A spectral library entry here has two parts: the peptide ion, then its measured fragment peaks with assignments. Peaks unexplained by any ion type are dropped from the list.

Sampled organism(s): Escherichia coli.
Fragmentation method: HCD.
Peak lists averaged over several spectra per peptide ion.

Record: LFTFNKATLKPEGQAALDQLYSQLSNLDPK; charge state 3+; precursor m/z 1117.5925
(1300.6732,1.000) y24^2+
(244.1651,0.713) y2
(2187.0669,0.208) y20
(1292.1733,0.121) y24-NH3^2+
(1405.7307,0.091) y12
(1164.5870,0.081) y10
(673.3507,0.076) y6
(1001.5267,0.075) y9
(786.4269,0.074) y7
(1520.7653,0.061) y13
(1291.6794,0.056) y24-H2O^2+
(1158.5903,0.055) y21^2+ isotope
(1704.8809,0.055) y15
(1633.8320,0.053) y14
(1158.1071,0.050) y21^2+
(1775.9207,0.045) y16
(359.1936,0.043) y3
(1927.9998,0.043) b18-H2O
(1388.7097,0.041) y12-NH3
(1961.0013,0.040) y18
(586.3188,0.031) y5
(1687.8665,0.030) y15-NH3
(914.4915,0.029) y8
Reliability: 0.99

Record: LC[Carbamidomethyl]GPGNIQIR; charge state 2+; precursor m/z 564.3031
(854.4844,1.000) y8
(175.1190,0.473) y1
(797.4631,0.383) y7
(399.2351,0.303) y7^2+
(700.4101,0.211) y6
(274.1218,0.204) b2
(416.2611,0.201) y3
(133.0430,0.150) immonium C(cam)
(246.1272,0.148) a2
(529.3463,0.143) y4
(288.2028,0.105) y2
(158.0925,0.099) y1-NH3
(1014.5134,0.099) y9
(218.0592,0.099) int. C[Carbamidomethyl]G
(269.1244,0.091) int. PGN
(643.3897,0.087) y5
(837.4613,0.086) y8-NH3
(190.0644,0.055) int. C[Carbamidomethyl]G-CO
(427.7455,0.051) y8^2+
(326.1464,0.048) int. GPGN
(271.1761,0.048) y2-NH3
(331.1433,0.046) b3
(390.7208,0.032) y7-NH3^2+
(212.1028,0.030) int. GPG
(315.1120,0.019) int. C[Carbamidomethyl]GP
Reliability: 0.99

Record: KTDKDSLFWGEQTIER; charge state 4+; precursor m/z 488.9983
(175.1190,1.000) y1
(120.0810,0.730) immonium F
(159.0914,0.645) immonium W
(518.2933,0.580) y4
(304.1614,0.419) y2
(417.2469,0.362) y3
(102.0553,0.260) immonium E
(629.3248,0.201) y5-NH3
(101.0713,0.189) immonium Q
(646.3535,0.154) y5
(814.4030,0.151) y7-H2O
(314.6746,0.128) y5-H2O^2+
(158.0903,0.106) y1-NH3
(287.1337,0.103) y2-NH3
(935.4835,0.095) b8
(628.3447,0.093) y5-H2O
(589.7980,0.085) b10^2+
Reliability: 0.99

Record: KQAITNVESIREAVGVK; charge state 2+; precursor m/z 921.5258
(913.0279,1.000) precursor-NH3^2+
(857.4831,0.964) y16^2+
(1401.7841,0.905) y13
(848.4817,0.803) b16^2+
(129.1035,0.569) y1-H2O
(1585.9116,0.491) y15
(793.4522,0.387) y15^2+
(1087.6182,0.385) y10
(303.2054,0.338) y3
(1300.7438,0.321) y12
(958.5775,0.283) y9
(1514.8671,0.272) y14
(1539.8597,0.238) b14
(441.2864,0.224) b4
(147.1138,0.216) y1
(798.9466,0.196) b15^2+
(758.4524,0.193) y7
(240.1359,0.188) b2-NH3
(1186.6888,0.185) y11
(239.1523,0.179) b2-H2O
(755.4382,0.175) b7
(313.1891,0.172) int. QAI
(257.1632,0.153) b2
(884.4802,0.141) b8
(328.2011,0.133) b3
(402.2737,0.131) y4
(130.0875,0.129) y1-NH3
(542.3376,0.114) b5
(424.2588,0.113) b4-NH3
(413.2893,0.102) a4
Reliability: 0.99